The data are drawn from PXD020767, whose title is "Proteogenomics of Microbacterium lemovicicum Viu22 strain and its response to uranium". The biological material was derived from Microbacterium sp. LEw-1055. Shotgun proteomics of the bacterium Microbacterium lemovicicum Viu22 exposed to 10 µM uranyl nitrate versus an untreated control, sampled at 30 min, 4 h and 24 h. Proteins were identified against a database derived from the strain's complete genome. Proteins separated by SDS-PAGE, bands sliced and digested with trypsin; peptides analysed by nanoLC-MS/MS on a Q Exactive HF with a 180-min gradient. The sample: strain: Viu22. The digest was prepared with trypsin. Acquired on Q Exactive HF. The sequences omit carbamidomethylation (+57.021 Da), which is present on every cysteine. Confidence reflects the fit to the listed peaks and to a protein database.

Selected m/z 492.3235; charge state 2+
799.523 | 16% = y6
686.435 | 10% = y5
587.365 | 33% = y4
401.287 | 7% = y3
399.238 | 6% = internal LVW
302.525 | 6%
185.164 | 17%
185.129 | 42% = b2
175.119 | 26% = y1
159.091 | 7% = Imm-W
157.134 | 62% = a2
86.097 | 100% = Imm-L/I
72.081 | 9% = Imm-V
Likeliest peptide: ALLVWLLR
Match probability: 0.99
Close rivals: n/a
Mods: none | Explained intensity: 93% | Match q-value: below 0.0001 | Observed mass: 982.632 Da | Residues whose order the peaks leave open: A1-L2